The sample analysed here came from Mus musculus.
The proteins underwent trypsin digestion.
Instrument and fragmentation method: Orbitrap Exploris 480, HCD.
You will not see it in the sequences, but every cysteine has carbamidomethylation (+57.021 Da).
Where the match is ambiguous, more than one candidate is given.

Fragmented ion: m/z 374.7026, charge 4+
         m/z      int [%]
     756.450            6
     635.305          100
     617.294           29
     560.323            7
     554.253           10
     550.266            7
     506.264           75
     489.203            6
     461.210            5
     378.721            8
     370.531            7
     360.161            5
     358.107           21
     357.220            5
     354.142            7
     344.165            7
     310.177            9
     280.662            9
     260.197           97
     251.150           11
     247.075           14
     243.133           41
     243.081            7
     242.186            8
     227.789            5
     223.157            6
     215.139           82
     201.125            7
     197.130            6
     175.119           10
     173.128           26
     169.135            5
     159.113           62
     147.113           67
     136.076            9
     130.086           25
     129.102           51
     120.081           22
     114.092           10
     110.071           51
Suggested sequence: SVSIHTDPVHIYK
Confidence: 90%
PTMs: none | Molecular formula: C68H106N18O20 | Error: -1.2 ppm | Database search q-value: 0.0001 | Protein match: IQ motif containing GTPase activating protein 3 (Iqgap3, F8VQ29) | Location: 1069-1081 | Protein's organism: Mus musculus | Order taken from the database: S1-I4, H5-D7, P8-V9, H10-I11
Peaks accounted for:
mz,ion
506.264,b5-18
147.113,y1
159.113,a2
110.071,imm(H)
129.102,y1-18
130.086,y1-17
310.177,y2
280.662,y4(2+)
136.076,imm(Y)
378.721,y6(2+)
560.323,y4
370.531,y9(3+)
354.142,int(HTD)
756.450,y6